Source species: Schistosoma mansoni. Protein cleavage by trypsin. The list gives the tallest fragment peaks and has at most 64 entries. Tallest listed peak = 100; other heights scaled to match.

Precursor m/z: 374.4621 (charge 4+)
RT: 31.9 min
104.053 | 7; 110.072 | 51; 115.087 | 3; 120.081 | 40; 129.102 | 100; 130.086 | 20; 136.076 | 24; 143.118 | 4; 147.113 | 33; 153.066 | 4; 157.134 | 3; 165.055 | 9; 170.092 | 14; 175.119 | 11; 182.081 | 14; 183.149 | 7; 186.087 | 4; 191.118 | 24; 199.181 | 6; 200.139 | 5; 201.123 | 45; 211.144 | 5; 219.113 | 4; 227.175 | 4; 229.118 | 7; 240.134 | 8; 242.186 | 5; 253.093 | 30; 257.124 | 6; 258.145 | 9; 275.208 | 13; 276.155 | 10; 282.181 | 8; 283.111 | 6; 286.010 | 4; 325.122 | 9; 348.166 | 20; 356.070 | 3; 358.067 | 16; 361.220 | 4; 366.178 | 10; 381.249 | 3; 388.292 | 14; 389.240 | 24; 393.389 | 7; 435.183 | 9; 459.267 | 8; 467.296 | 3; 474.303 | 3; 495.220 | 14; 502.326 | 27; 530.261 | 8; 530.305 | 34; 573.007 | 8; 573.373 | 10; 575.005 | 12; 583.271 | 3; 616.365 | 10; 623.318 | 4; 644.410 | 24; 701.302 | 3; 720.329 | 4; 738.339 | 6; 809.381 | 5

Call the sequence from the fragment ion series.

The 4+ precursor at m/z 374.4621 corresponds to a neutral mass of 1493.819 Da.

y-ion series, C-terminus onward, starting at 19.018 (water plus a proton):
y1 147.113: +128.095 = K
y2 275.208: +128.095 = K
y3 388.292: +113.084 = L/I
y5 573.373: +185.081 = possibly A + N, or G + Q (order not shown)
y6 644.410: +71.037 = A
MH+ - last y ion: 850.42 = a gap (residues unknown)

The b ions, taken from the N-terminus, build up from a proton (1.007):
b2 253.093: +252.086 = possibly D + H (order not shown)
b3 366.178: +113.085 = L/I
b4 495.220: +129.042 = E
b5 623.318: +128.098 = K
b6 738.339: +115.021 = D

Joining the ladders at b 738.339 and y 644.410: 113.08 = L/I

Combined: (252.086 Da)LEKDLA(185.081 Da)LKK. These steps give only the mass of each gap. Leu and Ile weigh the same, so both are written L.

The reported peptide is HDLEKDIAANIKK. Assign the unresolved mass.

HD weighs 252.086, for the gap of 252.086.
AN weighs 185.080, for the gap of 185.081.
Its calculated mass is 1493.820 Da, and the precursor gives 1493.819.

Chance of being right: 0.99
Assigned peaks: 110.07 imm(H); 129.10 y1-H2O; 130.09 y1-NH3; 147.11 y1; 253.09 b2; 257.12 int(AAN); 275.21 y2; 348.17 b3-H2O; 366.18 b3; 388.29 y3; 495.22 b4; 573.37 y5; 623.32 b5; 644.41 y6; 720.33 b6-H2O; 738.34 b6